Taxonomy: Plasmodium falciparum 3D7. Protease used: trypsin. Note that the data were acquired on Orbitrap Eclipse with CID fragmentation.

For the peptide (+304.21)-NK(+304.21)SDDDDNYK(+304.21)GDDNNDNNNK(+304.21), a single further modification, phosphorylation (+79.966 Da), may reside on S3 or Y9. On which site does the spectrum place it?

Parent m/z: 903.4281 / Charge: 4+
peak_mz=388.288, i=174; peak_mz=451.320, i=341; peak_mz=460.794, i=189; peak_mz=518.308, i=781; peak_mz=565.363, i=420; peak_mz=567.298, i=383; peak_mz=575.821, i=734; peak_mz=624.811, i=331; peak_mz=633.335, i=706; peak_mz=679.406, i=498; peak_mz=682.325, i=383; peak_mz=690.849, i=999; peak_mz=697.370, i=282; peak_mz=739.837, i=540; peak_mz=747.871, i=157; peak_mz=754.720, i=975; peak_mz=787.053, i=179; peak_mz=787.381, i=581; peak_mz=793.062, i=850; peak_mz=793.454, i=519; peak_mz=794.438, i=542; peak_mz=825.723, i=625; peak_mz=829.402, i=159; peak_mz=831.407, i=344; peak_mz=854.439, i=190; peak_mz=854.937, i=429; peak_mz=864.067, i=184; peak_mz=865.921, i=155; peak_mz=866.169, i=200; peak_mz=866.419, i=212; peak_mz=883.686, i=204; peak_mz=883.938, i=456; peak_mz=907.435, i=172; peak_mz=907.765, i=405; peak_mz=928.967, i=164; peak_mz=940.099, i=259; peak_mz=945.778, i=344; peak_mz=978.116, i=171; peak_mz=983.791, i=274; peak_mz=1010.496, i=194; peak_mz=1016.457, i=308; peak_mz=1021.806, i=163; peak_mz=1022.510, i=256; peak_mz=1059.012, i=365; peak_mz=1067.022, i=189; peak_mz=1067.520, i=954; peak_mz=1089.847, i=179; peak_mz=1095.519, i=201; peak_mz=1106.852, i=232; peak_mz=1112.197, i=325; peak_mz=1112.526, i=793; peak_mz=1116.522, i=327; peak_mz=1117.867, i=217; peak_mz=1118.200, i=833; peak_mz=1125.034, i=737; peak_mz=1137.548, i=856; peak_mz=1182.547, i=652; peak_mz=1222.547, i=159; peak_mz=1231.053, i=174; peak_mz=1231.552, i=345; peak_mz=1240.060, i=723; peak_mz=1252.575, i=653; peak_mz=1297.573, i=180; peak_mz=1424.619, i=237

The modification is located at S3, i.e. (+304.21)-NK(+304.21)S(+79.97)DDDDNYK(+304.21)GDDNNDNNNK(+304.21). For b4^2 at 567.298, b6^2 at 682.325 and b7^2 at 739.837, S3 gives a match and placement on Y9 gives none.

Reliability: very strong
Explained peaks: 451.320 y1 +K(+304.21); 565.363 y2 +N; 679.406 y3 +N; 793.454 y4 +N; 1022.510 y6 +ND; 1067.022 y13^2; 567.298 b4^2; 624.811 b5^2 +D; 682.325 b6^2 +D; 739.837 b7^2 +D; 787.381 b12^3; 825.723 b13^3 +D; 940.099 b16^3 +NND; 978.116 b17^3 +N; 1231.053 y16-NH3^2; 460.794 b3-H3PO4^2; 518.308 b4-H3PO4^2; 575.821 b5-H3PO4^2; 633.335 b6-H3PO4^2; 690.849 b7-H3PO4^2; 747.871 b8-H3PO4^2; 829.402 b9-H3PO4^2; 1231.552 y16-NH3^2+i